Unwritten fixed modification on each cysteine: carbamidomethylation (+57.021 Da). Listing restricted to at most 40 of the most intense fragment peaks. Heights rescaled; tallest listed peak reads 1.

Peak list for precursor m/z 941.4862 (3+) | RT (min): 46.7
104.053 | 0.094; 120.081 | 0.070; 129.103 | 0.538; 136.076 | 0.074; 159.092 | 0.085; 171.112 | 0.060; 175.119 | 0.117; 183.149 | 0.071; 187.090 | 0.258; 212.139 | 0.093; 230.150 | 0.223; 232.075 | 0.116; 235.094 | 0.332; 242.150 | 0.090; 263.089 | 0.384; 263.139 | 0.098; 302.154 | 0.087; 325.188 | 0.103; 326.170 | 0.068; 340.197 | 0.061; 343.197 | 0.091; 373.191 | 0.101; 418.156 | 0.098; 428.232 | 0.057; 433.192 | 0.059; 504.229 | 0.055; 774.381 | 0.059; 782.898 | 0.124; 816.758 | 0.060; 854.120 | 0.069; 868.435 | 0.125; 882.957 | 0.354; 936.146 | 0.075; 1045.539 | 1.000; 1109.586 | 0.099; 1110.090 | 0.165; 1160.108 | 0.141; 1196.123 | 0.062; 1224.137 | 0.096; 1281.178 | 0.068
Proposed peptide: MMLGATKPIDSLPGTIRGDYCIVTGR
Match probability: 90%
PTMs: only the fixed ones; Elemental formula: C121H204N34O37S3; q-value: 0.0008
Peak assignments: 104.053 [Imm-M], 136.076 [Imm-Y], 171.112 [internal LG], 175.119 [y1], 212.139 [internal TK-H2O], 230.150 [internal TK], 235.094 [a2], 242.150 [internal LGA], 263.089 [b2], 302.154 [internal MLG], 326.170 [internal PID], 343.197 [internal LGAT], 373.191 [internal CIV], 433.192 [b4], 504.229 [b5], 774.381 [y14-NH3 2+], 782.898 [y14 2+], 854.120 [y24 3+], 868.435 [y7], 882.957 [y16 2+], 1045.539 [y19 2+], 1109.586 [y20 2+], 1110.090 [y20 2+ isotope], 1160.108 [y21 2+], 1224.137 [y23 2+]

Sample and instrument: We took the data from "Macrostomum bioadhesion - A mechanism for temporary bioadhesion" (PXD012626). The material is from Macrostomum lignano. Recorded for this sample: strain: DV1. For digestion, trypsin was used. The peptide ions were fragmented by HCD; the mass spectrometer was Q Exactive.